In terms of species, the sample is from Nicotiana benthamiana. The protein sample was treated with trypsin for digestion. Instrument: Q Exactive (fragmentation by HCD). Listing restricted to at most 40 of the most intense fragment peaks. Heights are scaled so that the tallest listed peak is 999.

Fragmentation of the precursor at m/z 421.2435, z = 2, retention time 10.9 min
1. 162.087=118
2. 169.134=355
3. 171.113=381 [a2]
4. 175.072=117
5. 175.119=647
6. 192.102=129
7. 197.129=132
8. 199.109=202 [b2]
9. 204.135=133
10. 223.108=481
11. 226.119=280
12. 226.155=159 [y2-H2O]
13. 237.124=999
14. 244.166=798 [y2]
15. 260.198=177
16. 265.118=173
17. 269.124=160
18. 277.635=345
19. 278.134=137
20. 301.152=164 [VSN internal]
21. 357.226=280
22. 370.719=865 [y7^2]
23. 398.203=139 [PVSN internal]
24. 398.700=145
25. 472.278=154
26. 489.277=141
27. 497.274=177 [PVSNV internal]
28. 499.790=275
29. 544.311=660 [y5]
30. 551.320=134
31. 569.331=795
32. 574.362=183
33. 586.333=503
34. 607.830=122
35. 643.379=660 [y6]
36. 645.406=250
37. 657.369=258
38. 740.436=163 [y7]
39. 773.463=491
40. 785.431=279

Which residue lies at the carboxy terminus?
That is lysine (K).

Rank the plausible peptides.
TPVSNVPK
Confidence: 0.98

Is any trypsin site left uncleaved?
None present.